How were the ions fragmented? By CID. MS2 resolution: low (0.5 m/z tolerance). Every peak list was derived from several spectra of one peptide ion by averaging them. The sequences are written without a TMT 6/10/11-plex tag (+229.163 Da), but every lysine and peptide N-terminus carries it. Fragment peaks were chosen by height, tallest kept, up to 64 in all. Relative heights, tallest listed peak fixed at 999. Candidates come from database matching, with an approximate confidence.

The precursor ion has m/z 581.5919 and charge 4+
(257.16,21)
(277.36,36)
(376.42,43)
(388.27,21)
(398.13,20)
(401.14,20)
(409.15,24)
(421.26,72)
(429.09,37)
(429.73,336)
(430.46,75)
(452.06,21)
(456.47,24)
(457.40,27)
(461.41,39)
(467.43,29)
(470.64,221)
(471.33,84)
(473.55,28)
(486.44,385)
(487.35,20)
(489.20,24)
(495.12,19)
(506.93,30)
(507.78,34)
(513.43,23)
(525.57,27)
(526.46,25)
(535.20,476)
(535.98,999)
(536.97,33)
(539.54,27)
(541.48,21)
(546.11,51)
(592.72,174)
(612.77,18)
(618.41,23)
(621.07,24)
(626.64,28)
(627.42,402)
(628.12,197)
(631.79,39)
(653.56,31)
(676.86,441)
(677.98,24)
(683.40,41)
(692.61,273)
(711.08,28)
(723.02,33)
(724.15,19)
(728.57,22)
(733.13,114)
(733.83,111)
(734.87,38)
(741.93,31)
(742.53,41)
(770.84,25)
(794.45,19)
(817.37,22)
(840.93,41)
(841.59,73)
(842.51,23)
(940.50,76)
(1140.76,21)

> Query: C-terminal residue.
K, that is, lysine.

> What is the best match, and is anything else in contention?
QIQELVEAIVLPM(+15.99)THK, probability 99%

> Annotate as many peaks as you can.
y1 376.42, y5++ 429.73, b2 471.33, y6++ 486.44, y2 513.43, y7++ 535.98, y8++ 592.72, b9++ 627.42, y9++ 628.12, b10++ 676.86, y10++ 692.61, b4 728.57, y11-H2O++ 733.13, b11++ 733.83, y11++ 741.93, b5 841.59, b5 isotope 842.51, b6 940.50, b8 1140.76

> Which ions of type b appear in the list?
b2, b4, b5, b6, b8, b9, b10 and b11.

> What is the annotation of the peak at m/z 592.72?
m/z 592.72 corresponds to y8++, i.e. the last 8 residues (IVLPMTHK), charge 2+.